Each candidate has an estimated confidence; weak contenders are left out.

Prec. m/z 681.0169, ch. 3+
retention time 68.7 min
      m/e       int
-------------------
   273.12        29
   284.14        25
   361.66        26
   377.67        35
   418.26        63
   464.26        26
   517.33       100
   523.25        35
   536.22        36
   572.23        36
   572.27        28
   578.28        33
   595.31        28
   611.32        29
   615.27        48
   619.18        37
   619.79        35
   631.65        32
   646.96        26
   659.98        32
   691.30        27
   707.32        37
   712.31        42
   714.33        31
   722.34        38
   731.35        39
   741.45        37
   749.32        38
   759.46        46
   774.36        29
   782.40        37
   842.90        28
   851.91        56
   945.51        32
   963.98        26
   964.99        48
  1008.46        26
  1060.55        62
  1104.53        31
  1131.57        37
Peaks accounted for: [(418.26, "y4"), (464.26, "y9-H2O(2+)"), (517.33, "y5"), (572.23, "int(PWC[Carbamidomethyl]Q)"), (741.45, "y7-H2O"), (759.46, "y7"), (782.40, "b6"), (842.90, "y15-H2O(2+)"), (851.91, "y15(2+)"), (945.51, "y9"), (1060.55, "y10"), (1131.57, "y11")]
Best match: LPKPWC[Carbamidomethyl]QADGEELVSLAK - 90%
Modifications: carbamidomethylation on C6 | Chemical formula: C91H145N23O28S | Calculated monoisotopic mass: 2040.0350 Da | Mass error: -3.0 ppm | Intensity explained: 38% | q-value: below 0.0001 | Neutral mass: 2040.029 Da

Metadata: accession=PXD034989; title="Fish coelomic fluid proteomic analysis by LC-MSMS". Proteins were digested with trypsin. Data were collected on timsTOF Pro.